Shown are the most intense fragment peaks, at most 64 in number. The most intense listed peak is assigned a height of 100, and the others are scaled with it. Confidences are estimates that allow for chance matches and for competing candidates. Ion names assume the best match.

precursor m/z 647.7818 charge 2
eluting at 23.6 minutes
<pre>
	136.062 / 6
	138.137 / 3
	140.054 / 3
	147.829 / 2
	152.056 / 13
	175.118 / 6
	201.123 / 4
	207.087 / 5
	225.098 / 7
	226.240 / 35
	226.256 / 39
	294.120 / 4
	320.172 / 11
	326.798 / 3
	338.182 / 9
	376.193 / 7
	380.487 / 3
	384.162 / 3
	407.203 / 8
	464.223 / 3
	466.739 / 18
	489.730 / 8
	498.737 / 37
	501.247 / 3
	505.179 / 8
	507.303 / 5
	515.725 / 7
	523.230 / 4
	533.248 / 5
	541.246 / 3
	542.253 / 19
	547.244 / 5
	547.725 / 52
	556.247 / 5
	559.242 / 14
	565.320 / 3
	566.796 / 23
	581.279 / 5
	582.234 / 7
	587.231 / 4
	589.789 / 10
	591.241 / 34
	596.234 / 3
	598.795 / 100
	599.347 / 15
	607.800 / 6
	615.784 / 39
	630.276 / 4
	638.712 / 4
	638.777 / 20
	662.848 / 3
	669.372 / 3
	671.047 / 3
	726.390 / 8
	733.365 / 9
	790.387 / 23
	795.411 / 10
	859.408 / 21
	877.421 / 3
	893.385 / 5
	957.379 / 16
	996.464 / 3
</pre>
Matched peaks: 175.118 y1 +R; 376.193 y3 +SN; 523.230 y4 +M(ox); 733.365 y6 +PL; 790.387 y7 +G; 957.379 y8 +S(ph); 547.725 y9(2+) +H; 591.241 y10(2+) +S; 201.123 b2 +IS; 338.182 b3 +H; 505.179 b4 +S(ph); 726.390 y7-CH4SO; 859.408 y8-H3PO4; 893.385 y8-CH4SO; 996.464 y9-H3PO4; 498.737 y9-H3PO4(2+); 515.725 y9-CH4SO(2+); 542.253 y10-H3PO4(2+); 559.242 y10-CH4SO(2+); 582.234 y10-H2O(2+); 320.172 b3-H2O; 407.203 b4-H3PO4; 464.223 b5-H3PO4; 598.795 precursor-H3PO4(2+); 615.784 precursor-CH4SO(2+); 638.777 precursor-H2O(2+); 207.087 SH-H2O internal; 225.098 SH internal
First choice: ISHS(ph)GPLM(ox)SNR - very high
Mods: phosphorylation on S4 and oxidation on M8; Chemical formula: C49H84N17O20PS; Mass error: -3.6 ppm; Bonds covered: 8 of 10; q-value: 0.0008; Measured neutral mass: 1293.549 Da; Order not fixed by the main ion series: P6-L7, S9-N10

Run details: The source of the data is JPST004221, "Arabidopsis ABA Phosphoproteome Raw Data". This one is from Arabidopsis thaliana. Digestion: trypsin. MS instrument: Q Exactive | fragmentation: HCD.